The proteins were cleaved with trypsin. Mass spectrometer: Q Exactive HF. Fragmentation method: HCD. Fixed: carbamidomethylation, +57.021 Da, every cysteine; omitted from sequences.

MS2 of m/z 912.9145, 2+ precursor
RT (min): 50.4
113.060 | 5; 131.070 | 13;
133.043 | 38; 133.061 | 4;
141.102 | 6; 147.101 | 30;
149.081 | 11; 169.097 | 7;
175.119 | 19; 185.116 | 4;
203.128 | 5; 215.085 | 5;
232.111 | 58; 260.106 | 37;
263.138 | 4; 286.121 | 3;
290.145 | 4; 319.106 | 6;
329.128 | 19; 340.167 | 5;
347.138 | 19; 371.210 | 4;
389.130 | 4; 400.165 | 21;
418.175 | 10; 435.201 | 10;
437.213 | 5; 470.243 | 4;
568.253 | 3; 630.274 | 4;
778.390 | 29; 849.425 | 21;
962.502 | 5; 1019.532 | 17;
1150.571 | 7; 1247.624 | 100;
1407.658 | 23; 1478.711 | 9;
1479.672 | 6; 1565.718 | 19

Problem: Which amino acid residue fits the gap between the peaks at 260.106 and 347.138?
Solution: Subtraction gives 87.032, which matches the residue mass of serine (S) (87.032).

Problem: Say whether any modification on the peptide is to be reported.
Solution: No, there is none to report.

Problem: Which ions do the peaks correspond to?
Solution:
175.119,y1
290.145,y2
437.213,y3
568.253,y4
778.390,y6
849.425,y7
962.502,y8
1019.532,y9
1150.571,y10
1247.624,y11
1407.658,y12
1565.718,y14
260.106,b2
347.138,b3
418.175,b4
329.128,b3-H2O
400.165,b4-H2O
133.043,a1
232.111,a2
141.102,internal AP-CO
169.097,internal AP
286.121,internal PMG
319.106,internal SAC
389.130,internal CPM
470.243,internal PMGLA

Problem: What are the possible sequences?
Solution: CVSACPMGLAPLMFDR (high, 99%)

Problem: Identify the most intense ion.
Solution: The signal at m/z 1247.624 is annotated y11: the last 11 residues (PMGLAPLMFDR), charge 1+.

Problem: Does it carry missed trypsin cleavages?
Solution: Missed cleavages: none.

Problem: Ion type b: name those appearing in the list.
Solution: b2, b3 and b4.